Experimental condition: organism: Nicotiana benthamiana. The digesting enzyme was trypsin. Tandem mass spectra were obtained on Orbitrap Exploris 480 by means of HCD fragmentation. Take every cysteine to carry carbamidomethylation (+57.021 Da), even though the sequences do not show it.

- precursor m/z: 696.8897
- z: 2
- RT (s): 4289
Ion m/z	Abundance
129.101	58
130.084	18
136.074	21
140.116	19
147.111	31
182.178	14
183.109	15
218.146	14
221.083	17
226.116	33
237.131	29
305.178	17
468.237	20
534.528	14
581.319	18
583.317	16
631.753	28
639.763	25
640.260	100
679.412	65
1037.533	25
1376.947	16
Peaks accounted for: y1-H2O = 129.101, y1-NH3 = 130.084, Imm-Y = 136.074, y1 = 147.111, y2 = 218.146, y3 = 305.178, y4 = 468.237, y5 = 581.319, y10++ = 583.317, y9 = 1037.533
Plausible peptides:
1) LNKEDIVLYSAK | possible
2) LNKEDLVLYSAK | possible
These differ only by I and L, which have the same mass.
Precursor neutral mass: 1391.765 Da